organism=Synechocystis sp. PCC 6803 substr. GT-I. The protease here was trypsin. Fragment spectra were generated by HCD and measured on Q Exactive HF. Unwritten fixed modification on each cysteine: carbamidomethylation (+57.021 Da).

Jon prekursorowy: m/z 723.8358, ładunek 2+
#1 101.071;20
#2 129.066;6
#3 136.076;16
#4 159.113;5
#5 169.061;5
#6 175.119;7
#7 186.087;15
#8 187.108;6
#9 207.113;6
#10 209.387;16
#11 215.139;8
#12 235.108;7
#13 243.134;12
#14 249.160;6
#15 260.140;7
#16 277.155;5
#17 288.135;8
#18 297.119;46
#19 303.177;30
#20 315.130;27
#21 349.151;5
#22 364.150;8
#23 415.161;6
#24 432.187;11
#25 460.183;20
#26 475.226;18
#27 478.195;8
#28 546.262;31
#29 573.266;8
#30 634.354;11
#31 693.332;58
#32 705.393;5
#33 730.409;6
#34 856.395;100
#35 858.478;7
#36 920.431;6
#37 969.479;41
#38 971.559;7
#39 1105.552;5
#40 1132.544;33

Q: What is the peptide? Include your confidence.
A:
* EGQYLYFAGDGAR - confident

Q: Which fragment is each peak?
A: 101.071 (immonium Q), 129.066 (int. AG), 136.076 (immonium Y), 169.061 (b2-H2O), 175.119 (y1), 186.087 (int. GQ), 249.160 (int. YL-CO), 277.155 (int. YL), 297.119 (b3-H2O), 303.177 (y3), 315.130 (b3), 349.151 (int. GQY), 460.183 (b4-H2O), 475.226 (y5), 478.195 (b4), 546.262 (y6), 573.266 (b5-H2O), 693.332 (y7), 856.395 (y8), 969.479 (y9), 1132.544 (y10)

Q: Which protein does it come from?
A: Acetyl-coenzyme A synthetase (acsA, Q55404), residues 501 to 513.

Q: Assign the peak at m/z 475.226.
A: The annotation at m/z 475.226 is y5, which stands for the last 5 residues (GDGAR), charge 1+.